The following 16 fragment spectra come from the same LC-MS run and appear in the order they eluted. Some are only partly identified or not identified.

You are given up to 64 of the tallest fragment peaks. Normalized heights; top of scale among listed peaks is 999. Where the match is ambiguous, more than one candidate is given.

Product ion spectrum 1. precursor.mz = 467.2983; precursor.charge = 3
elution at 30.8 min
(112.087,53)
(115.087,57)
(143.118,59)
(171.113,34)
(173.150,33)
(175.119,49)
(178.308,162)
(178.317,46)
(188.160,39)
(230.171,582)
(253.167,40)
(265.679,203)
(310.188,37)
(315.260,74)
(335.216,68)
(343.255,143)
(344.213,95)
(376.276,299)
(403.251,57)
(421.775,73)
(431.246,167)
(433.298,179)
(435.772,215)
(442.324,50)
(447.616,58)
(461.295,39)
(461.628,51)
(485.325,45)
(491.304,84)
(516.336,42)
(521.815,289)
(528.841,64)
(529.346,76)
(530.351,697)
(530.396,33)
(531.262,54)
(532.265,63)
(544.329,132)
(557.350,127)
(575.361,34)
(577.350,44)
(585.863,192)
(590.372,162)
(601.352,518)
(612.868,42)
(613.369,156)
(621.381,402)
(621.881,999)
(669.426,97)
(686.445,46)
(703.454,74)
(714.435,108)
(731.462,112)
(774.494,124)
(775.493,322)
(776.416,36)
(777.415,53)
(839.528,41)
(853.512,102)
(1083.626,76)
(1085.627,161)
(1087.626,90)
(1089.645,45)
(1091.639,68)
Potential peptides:
  (tmt)-NSIGIRPGK(tmt) - 99%
Stretches of unproven order: none
Fragment ions:
530.35  y3
230.17  intact tag
601.35  b4
376.28  y1
435.77  b6++
265.68  y3++
433.30  y2
431.25  b2
544.33  b3
714.44  b5
853.51  b6-NH3
669.43  y4-NH3
344.21  b1
529.35  y8++ isotope
335.22  y4-NH3++
528.84  y8++
403.25  a2
112.09  R-NH3 immonium
461.63  p-NH3+++
686.45  a5
485.33  y7++
516.34  a3
839.53  y6-NH3
461.30  p-H2O+++

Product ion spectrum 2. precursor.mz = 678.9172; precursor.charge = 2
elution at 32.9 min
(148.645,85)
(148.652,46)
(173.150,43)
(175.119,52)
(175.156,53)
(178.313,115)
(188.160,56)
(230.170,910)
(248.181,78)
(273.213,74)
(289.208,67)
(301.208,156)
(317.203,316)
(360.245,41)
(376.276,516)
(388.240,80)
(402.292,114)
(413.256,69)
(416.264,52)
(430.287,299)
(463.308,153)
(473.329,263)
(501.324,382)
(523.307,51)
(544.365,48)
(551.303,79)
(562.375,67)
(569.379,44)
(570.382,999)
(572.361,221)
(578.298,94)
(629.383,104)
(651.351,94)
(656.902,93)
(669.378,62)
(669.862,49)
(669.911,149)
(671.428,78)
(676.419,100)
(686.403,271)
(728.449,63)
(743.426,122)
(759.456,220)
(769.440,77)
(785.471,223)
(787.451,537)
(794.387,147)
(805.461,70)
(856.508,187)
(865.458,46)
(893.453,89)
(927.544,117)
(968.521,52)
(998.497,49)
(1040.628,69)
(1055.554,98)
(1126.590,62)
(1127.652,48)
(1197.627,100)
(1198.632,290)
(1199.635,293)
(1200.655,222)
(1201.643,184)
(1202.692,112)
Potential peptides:
  (tmt)-SLAAGGTPPK(tmt) - 99%
Stretches of unproven order: none
Fragment ions:
570.38  y3
230.17  intact tag
787.45  b7
376.28  y1
501.32  b3
317.20  b1
430.29  b2
686.40  b6
473.33  y2
785.47  y6
572.36  b4
759.46  a7
856.51  y7
669.91  p-H2O++
927.54  y8
402.29  a2
629.38  b5
671.43  y4
769.44  b7-H2O
1040.63  y9
289.21  a1
728.45  y5
544.37  a4
Looks chimeric with: (tmt)-ASYENVSK(tmt)/2 at m/z 678.38, with b2 388.24, y2 463.31, b3 551.30, y3 562.38, y4 676.42, b5 794.39, y5 805.46, b6 893.45, y6 968.52, y7 1055.55

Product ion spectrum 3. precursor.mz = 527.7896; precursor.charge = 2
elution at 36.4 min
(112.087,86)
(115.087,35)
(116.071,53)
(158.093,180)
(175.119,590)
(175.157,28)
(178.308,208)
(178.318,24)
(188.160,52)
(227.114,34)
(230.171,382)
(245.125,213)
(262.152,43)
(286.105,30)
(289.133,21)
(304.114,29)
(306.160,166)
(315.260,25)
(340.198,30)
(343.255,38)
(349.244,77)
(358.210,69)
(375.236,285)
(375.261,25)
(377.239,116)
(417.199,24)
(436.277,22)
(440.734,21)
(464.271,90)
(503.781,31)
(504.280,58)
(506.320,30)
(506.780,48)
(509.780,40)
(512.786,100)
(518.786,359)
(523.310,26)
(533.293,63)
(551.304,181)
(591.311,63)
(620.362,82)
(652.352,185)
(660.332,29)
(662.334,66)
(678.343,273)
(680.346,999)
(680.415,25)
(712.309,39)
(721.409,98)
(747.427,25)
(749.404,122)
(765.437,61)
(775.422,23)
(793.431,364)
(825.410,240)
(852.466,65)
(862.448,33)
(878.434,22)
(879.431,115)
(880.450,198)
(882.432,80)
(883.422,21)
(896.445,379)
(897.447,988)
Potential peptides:
  (tmt)-FSSELSR - 99%
Stretches of unproven order: none
Fragment ions:
680.35  b4
175.12  y1
230.17  intact tag
793.43  b5
518.79  p-H2O++
375.24  y3
678.34  y6
245.13  y2-NH3
652.35  a4
551.30  b3
158.09  y1-NH3
377.24  b1
464.27  b2
112.09  R-NH3 immonium
349.24  a1
358.21  y3-NH3
662.33  b4-H2O
591.31  y5
533.29  b3-H2O
765.44  a5
504.28  y4
262.15  y2
862.45  b6-H2O
286.11  int(SSE-H2O)
304.11  int(SSE)
660.33  y6-H2O
523.31  a3
417.20  int(SSEL)
775.42  b5-H2O
436.28  a2

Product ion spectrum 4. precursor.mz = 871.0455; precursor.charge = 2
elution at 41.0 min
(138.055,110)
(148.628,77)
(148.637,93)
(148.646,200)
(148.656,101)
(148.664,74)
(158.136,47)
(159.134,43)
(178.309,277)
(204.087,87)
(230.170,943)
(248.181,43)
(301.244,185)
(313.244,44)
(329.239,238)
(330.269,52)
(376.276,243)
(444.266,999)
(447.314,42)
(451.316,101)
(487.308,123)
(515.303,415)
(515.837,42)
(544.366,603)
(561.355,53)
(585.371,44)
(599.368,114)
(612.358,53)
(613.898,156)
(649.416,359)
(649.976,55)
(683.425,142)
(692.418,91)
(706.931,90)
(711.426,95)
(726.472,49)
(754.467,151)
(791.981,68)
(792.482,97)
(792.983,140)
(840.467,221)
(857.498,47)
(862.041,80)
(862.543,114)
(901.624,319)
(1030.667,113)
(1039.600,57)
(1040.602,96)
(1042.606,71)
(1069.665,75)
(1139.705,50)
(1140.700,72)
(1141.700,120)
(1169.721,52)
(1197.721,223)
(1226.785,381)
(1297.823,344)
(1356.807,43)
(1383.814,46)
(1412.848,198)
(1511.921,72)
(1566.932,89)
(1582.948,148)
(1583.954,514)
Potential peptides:
  (tmt)-VDAPVEK(tmt)PAK(tmt) - 99%
Stretches of unproven order: none
Fragment ions:
444.27  b2
230.17  intact tag
544.37  y3
515.30  b3
1226.79  y7
649.42  y8++
1297.82  y8
901.62  y4
376.28  y1
329.24  b1
1197.72  b7
840.47  b6
1412.85  y9
301.24  a1
613.90  y7++
683.43  a5
487.31  a3
862.54  p-H2O++ isotope
599.37  b7++
1030.67  y5
711.43  b5
706.93  y9++
862.04  p-H2O++
612.36  b4
447.31  y2
515.84  y5++

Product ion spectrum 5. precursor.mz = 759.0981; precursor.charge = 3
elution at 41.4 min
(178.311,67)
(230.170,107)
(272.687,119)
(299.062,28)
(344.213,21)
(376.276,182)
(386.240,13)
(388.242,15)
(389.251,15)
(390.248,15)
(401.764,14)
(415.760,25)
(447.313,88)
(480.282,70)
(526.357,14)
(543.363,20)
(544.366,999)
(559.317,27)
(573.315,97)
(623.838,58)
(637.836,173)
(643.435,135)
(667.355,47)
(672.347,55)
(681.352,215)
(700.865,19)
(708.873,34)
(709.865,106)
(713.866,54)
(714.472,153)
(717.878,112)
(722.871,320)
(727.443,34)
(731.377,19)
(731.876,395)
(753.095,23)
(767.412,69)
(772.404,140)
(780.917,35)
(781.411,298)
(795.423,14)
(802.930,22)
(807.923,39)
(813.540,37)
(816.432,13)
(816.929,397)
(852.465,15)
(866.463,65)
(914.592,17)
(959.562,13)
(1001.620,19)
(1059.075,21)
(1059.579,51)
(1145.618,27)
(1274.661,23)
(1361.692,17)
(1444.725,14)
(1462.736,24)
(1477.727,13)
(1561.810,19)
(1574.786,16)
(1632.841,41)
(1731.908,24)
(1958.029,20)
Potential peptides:
  (tmt)-NK(tmt)EEGEESTVAVPAK(tmt) - 99%
Stretches of unproven order: K2-E3, G5-E6
Fragment ions:
544.37  y3
816.93  b11++
731.88  b9++
722.87  b9-H2O++
781.41  b10++
681.35  b8++
376.28  y1
637.84  b7++
714.47  y5
772.40  b10-H2O++
643.44  y4
272.69  y3++
230.17  intact tag
573.32  b6++
447.31  y2
480.28  b4++
866.46  b12++
672.35  b8-H2O++
1632.84  b11
807.92  b11-H2O++
813.54  y6
1145.62  b6
415.76  b3++
1462.74  b9
1731.91  b12
1274.66  b7
753.10  p-H2O+++
344.21  b1
1001.62  y8
1561.81  b10
1361.69  b8
914.59  y7
526.36  y3-H2O
1444.73  b9-H2O
959.56  b4

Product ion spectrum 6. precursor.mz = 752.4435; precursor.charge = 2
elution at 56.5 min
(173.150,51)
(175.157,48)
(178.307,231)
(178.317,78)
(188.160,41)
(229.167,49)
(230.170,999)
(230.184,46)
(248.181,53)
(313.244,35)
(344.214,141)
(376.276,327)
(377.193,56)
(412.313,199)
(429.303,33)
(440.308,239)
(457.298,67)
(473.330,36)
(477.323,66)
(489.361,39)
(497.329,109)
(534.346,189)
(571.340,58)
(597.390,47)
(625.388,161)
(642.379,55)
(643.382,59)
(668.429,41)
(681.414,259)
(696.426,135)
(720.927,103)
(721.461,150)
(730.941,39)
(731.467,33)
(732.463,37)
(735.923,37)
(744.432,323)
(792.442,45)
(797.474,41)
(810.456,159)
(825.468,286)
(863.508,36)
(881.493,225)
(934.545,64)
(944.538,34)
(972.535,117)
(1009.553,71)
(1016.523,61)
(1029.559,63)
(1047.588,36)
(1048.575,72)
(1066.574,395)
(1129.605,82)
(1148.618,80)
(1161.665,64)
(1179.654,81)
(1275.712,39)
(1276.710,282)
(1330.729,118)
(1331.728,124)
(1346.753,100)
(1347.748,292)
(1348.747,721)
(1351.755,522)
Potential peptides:
  (tmt)-NLNAMNQLK(tmt) - 90%
Stretches of unproven order: N6-Q7
Fragment ions:
230.17  intact tag
376.28  y1
344.21  b1
457.30  b2
571.34  b3
642.38  b4
489.36  y2
1047.59  y7
429.30  a2
731.47  y4

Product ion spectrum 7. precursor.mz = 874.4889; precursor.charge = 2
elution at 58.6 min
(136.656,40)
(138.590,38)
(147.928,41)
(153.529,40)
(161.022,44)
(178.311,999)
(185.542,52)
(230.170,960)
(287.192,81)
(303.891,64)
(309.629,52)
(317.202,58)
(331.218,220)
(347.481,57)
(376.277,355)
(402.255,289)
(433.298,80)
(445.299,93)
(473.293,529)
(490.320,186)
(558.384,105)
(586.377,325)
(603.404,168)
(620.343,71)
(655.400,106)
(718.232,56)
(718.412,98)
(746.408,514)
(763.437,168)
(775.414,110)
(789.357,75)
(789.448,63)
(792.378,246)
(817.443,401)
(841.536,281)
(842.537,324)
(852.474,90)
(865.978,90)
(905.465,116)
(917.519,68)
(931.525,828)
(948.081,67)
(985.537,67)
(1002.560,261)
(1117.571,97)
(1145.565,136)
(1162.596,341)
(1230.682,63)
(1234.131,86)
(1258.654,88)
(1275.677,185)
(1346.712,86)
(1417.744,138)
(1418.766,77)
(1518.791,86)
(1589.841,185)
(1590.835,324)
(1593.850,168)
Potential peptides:
  (tmt)-TAALC(cam)APAC(cam)LNK(tmt) - 99%
Stretches of unproven order: P7-A8
Fragment ions:
230.17  intact tag
931.53  y6
473.29  b3
746.41  b5
817.44  b6
376.28  y1
1162.60  y8
586.38  b4
402.26  b2
1002.56  y7
331.22  b1
490.32  y2
1275.68  y9
763.44  y4
603.40  y3
1417.74  y11
1145.57  b9
558.38  a4
718.41  a5
1117.57  a9
445.30  a3
865.98  p-NH3++
1258.65  b10
1346.71  y10
985.54  b8
789.45  a6

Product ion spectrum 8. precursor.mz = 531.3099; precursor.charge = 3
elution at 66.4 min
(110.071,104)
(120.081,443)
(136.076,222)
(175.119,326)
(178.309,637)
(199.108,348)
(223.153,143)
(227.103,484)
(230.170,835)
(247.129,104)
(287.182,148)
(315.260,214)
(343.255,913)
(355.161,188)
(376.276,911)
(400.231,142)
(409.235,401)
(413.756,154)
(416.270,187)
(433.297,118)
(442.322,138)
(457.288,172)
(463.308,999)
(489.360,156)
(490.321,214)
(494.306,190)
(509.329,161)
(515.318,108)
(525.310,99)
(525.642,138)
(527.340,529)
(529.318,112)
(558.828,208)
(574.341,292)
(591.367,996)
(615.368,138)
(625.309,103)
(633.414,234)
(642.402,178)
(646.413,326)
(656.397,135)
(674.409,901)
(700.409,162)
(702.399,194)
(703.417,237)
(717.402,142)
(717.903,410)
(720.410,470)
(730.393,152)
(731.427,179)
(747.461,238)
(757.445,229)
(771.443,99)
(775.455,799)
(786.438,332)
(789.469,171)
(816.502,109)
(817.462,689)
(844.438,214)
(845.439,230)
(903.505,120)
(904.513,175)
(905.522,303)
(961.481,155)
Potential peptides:
  (tmt)-LPSFTPEQSK(tmt) - 99%
Stretches of unproven order: P2-S3
Fragment ions:
463.31  y2
591.37  y3
343.26  b1
376.28  y1
674.41  b4
230.17  intact tag
775.46  b5
817.46  y5
527.34  b3
227.10  int(PE)
720.41  y4
120.08  F immonium
409.24  y5++
199.11  int(TP)
646.41  a4
574.34  y3-NH3
747.46  a5
757.45  b5-H2O
315.26  a1
702.40  y4-H2O
355.16  int(PEQ)
509.33  b3-H2O
287.18  y3-H2O++
223.15  y2-H2O++
400.23  y5-H2O++
525.64  p-H2O+++ isotope
656.40  b4-H2O
525.31  p-H2O+++

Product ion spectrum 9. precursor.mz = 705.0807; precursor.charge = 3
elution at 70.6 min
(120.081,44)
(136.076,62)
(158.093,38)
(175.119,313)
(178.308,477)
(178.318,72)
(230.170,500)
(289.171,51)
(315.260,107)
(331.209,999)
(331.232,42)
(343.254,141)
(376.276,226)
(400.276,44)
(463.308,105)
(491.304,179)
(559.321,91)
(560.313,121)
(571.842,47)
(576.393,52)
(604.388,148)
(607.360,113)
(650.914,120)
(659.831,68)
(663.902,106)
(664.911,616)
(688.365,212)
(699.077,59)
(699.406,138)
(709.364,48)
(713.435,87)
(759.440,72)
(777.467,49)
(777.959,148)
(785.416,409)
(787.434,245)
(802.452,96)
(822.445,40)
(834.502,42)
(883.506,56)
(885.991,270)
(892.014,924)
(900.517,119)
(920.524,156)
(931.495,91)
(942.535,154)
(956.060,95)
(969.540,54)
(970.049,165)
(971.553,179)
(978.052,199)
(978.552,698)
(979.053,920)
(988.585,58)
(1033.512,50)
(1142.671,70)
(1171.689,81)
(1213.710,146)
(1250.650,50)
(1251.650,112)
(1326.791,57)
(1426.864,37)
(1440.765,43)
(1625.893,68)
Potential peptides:
  (tmt)-LGC(cam)QVIAK(tmt)PELDGVR - 99%
Stretches of unproven order: none
Fragment ions:
331.21  y3
892.01  b12++
664.91  b8++
230.17  intact tag
785.42  y7
175.12  y1
885.99  y14++
787.43  b5
688.37  b4
971.55  b7
920.52  b13++
777.96  b10++
1213.71  y9
343.25  b1
699.41  p-NH3+++
900.52  b6
607.36  y9++
315.26  a1
663.90  y10++
559.32  y5
713.44  b9++
759.44  a5
1142.67  y8
699.08  p-H2O+++
1326.79  y10
777.47  y12++
571.84  y8++
400.28  b2
834.50  b11++
158.09  y1-NH3

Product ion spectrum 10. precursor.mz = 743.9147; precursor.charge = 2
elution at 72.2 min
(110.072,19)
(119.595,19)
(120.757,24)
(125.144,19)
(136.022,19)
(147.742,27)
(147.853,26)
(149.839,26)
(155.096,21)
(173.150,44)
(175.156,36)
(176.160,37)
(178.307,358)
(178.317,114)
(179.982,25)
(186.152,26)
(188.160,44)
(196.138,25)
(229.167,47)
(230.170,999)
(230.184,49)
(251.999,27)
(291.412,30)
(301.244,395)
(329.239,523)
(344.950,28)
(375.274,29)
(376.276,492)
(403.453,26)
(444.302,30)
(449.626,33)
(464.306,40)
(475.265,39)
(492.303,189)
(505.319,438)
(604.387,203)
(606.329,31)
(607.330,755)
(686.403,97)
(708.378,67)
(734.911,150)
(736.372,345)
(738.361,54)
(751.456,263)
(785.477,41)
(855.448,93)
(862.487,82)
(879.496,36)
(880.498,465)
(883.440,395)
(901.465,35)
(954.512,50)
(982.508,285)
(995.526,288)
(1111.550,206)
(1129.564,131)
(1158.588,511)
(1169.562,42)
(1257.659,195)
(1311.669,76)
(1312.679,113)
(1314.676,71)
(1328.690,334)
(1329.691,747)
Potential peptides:
  (tmt)-VYDEFVEK(tmt) - 99%
Stretches of unproven order: none
Fragment ions:
230.17  intact tag
607.33  b3
329.24  b1
1158.59  y7
376.28  y1
880.50  y5
505.32  y2
301.24  a1
883.44  b5
736.37  b4
995.53  y6
982.51  b6
751.46  y4
1111.55  b7
604.39  y3
492.30  b2
734.91  p-H2O++
855.45  a5
862.49  y5-H2O
708.38  a4
954.51  a6
464.31  a2

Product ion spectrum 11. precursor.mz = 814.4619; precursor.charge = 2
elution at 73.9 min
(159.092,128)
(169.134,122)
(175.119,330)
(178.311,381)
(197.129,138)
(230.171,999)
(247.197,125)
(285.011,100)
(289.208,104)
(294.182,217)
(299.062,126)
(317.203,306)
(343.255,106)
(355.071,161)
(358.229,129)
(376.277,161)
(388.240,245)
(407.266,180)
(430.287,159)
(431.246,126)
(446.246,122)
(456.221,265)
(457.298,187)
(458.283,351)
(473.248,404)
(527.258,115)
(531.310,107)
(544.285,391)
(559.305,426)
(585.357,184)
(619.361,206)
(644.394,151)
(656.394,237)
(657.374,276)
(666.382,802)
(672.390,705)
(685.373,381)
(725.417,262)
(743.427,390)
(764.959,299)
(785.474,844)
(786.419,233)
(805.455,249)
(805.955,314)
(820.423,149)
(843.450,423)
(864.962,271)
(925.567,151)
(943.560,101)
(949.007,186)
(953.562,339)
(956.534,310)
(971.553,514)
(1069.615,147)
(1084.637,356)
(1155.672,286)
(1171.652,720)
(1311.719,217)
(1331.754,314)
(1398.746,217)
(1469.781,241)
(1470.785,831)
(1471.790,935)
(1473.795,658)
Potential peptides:
  (tmt)-SGGQLIWIAPSGGR - 99%
Stretches of unproven order: P10-G13
Fragment ions:
230.17  intact tag
785.47  b6
672.39  b5
971.55  b7
559.31  b4
843.45  y8
473.25  y5
544.29  y6
1084.64  b8
175.12  y1
805.96  p-NH3++
956.53  y9
317.20  b1
1155.67  b9
657.37  y7
456.22  y5-NH3
805.46  p-H2O++
1311.72  y13
644.39  a5
1069.62  y10
159.09  W immonium
431.25  b3
527.26  y6-NH3
531.31  a4
289.21  a1
943.56  a7

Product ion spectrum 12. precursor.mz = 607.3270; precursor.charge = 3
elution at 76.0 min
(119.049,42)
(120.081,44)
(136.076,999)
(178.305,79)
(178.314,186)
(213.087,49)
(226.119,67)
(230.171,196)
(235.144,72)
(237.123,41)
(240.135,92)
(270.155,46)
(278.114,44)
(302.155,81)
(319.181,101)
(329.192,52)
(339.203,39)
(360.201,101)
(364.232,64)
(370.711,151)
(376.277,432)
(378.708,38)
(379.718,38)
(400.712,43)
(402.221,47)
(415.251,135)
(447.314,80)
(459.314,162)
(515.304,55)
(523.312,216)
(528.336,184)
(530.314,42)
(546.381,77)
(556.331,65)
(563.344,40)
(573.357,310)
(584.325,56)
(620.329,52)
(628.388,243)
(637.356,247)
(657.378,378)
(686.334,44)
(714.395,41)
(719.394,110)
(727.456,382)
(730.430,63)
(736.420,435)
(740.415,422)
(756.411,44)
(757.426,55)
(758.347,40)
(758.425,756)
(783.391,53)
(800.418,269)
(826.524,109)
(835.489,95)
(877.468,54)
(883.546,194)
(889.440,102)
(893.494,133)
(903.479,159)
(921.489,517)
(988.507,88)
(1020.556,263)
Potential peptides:
  (tmt)-NALETYVYNM(ox)K(tmt) - 99%
Stretches of unproven order: N1-A2
Fragment ions:
136.08  Y immonium
758.43  b5
921.49  b6
736.42  y4-CH4SO
376.28  y1
740.42  b5-H2O
657.38  b4
573.36  y3-CH4SO
800.42  y4
1020.56  b7
637.36  y3
523.31  y2
230.17  intact tag
528.34  b3
459.31  y2-CH4SO
903.48  b6-H2O
415.25  b2
893.49  a6
319.18  y3++
835.49  y5-CH4SO
730.43  a5
783.39  y4-NH3
620.33  y3-NH3
278.11  int(YN)
400.71  y4++

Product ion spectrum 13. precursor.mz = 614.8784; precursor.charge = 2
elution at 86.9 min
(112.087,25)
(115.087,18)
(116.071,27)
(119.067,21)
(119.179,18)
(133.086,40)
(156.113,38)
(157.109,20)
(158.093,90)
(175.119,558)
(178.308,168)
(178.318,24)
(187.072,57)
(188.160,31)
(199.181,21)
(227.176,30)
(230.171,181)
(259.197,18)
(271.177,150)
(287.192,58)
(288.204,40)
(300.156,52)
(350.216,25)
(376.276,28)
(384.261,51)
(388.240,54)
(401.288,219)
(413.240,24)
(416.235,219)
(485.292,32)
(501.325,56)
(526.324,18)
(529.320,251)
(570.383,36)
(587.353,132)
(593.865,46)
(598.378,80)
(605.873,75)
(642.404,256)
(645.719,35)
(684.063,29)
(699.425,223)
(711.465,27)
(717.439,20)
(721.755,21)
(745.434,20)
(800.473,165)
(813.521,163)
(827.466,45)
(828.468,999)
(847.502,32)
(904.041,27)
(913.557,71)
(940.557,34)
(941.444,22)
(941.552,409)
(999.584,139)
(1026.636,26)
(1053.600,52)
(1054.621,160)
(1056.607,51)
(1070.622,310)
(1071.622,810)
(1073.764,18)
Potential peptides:
  (tmt)-GELIGEILR - 99%
Stretches of unproven order: none
Fragment ions:
828.47  b6
175.12  y1
941.55  b7
642.40  b4
529.32  b3
699.43  b5
416.24  b2
401.29  y3
230.17  intact tag
800.47  a6
813.52  y7
271.18  y2-NH3
587.35  y5
158.09  y1-NH3
605.87  p-H2O++
913.56  a7
287.19  b1
187.07  int(GE)
501.33  a3
388.24  a2
300.16  int(IGE)
384.26  y3-NH3
288.20  y2
227.18  int(LI)
112.09  R-NH3 immonium
413.24  int(ELIG)
199.18  int(LI-CO)
157.11  y1-H2O
259.20  a1

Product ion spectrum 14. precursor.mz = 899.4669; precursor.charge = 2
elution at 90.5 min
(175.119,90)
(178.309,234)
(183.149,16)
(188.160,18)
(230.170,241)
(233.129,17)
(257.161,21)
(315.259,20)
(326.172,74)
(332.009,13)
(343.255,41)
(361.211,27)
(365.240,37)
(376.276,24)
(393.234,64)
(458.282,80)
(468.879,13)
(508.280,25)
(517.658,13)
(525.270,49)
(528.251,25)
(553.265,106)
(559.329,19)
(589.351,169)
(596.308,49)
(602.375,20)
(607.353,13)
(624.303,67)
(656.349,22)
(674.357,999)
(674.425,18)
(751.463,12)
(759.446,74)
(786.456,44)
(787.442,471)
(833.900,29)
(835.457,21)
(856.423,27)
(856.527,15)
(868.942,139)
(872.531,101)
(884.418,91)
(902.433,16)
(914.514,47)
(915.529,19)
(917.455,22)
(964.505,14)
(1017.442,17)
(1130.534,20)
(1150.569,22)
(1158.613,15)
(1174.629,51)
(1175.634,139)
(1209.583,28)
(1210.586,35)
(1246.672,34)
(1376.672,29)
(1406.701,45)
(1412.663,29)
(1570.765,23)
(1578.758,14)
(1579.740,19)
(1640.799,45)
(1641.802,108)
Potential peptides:
  (tmt)-YC(cam)APYPIDMAIVR - 99%
Stretches of unproven order: P4-Y5, P6-D8, M9-V12
Fragment ions:
230.17  intact tag
589.35  y5
553.27  b2
884.42  b5
175.12  y1
624.30  b3
393.23  b1
1174.63  y10
596.31  a3
525.27  a2
914.51  y8
365.24  a1
1210.59  b8 isotope
1209.58  b8
856.42  a5
257.16  y2-NH3

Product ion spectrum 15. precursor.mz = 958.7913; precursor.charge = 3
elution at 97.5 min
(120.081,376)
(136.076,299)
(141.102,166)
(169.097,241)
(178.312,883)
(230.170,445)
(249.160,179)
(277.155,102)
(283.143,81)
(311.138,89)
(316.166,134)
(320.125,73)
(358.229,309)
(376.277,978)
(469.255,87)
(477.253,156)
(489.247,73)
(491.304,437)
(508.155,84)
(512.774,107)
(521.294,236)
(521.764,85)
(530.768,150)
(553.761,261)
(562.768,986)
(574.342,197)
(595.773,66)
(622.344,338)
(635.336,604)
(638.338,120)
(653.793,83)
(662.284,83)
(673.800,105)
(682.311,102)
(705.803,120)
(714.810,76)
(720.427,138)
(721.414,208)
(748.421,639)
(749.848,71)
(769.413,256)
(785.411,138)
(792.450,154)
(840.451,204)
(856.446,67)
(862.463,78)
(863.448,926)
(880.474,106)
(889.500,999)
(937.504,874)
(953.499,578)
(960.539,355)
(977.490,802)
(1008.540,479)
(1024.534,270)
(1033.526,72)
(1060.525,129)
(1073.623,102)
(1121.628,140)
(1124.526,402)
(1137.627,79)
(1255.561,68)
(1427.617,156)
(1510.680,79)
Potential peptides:
  (tmt)-QYNLDNM(ox)MDGFYIAPAFM(ox)DK(tmt) - 75%
  (tmt)-QYNLDNM(ox)M(ox)DGFYIAPAFMDK(tmt) - 20%
The site of the modification is ambiguous.
Fragment ions, taking the likeliest candidate:
889.50  y6-CH4SO
376.28  y1
863.45  b5
977.49  b6
748.42  b4
635.34  b3
953.50  y6
230.17  intact tag
491.30  y2
1124.53  b7
120.08  F immonium
960.54  y7-CH4SO
358.23  b1
136.08  Y immonium
1024.53  y7
169.10  int(AP)
521.29  b2
721.41  y4-CH4SO
574.34  y3-CH4SO
249.16  int(YI-CO)
141.10  int(AP-CO)
477.25  y6++
1427.62  b10
792.45  y5-CH4SO
720.43  a4
785.41  y4
316.17  int(PAF)
1060.53  b7-CH4SO
638.34  y3
512.77  y7++
277.16  int(YI)
1073.62  y8-CH4SO
311.14  int(FY)
508.16  int(DNM(ox)M)
283.14  int(FY-CO)
1510.68  b11-CH4SO
1137.63  y8
320.13  int(DGF)
1255.56  b8
856.45  y5

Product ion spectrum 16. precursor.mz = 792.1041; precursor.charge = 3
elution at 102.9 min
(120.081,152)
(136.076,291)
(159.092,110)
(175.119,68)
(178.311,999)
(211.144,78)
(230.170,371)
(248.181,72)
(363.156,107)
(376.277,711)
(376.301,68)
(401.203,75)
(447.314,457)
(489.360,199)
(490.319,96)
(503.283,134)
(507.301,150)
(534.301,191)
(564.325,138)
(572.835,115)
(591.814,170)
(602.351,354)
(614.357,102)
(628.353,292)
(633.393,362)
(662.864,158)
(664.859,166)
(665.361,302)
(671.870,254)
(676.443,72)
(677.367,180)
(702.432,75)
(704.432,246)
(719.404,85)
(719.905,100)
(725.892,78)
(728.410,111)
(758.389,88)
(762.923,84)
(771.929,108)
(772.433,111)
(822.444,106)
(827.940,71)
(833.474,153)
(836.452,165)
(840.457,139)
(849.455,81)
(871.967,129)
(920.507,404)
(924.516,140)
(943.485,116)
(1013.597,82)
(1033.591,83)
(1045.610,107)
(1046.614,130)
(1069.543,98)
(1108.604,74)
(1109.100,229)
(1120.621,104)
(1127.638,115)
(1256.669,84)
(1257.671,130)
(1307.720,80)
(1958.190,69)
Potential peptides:
  (tmt)-SWVPPQPPPVAMAEAVEAIR - 90%
Stretches of unproven order: S1-W2, P4-Q6, P9-I19
Fragment ions:
230.17  intact tag
602.35  b3
677.37  y13++
924.52  b6
840.46  y8-H2O
503.28  b2
159.09  W immonium
1256.67  y12
725.89  y14++
175.12  y1
Looks chimeric with: (tmt)-RVSAGLAENQSLSEAWAK(tmt)/3 at m/z 792.44, with y1 376.28, y2 447.31, y3 633.39, y4 704.43, y5 833.47, y6 920.51, b8 1013.60, y7 1033.59, y8 1120.62, b9 1127.64

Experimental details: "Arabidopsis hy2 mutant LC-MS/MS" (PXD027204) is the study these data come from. The biological material was derived from Arabidopsis thaliana. The study asks how the phytochromobilin synthase gene HY2 takes part in the salt stress response of Arabidopsis. Seedlings of wild type (Col-4) and the hy2 mutant were treated with 200 mM NaCl or water (mock) for 5 h. Proteins were compared by TMT6-labelled quantitative proteomics with peptide pre-fractionation. Sample details: strain: Col-4; material: seedlings; genotype: wild type; medium: half-strength Murashige and Skoog, 1% sucrose, agar; fraction: 5. enzyme=trypsin. MS2 spectra: HCD, acquired on Orbitrap Fusion Lumos.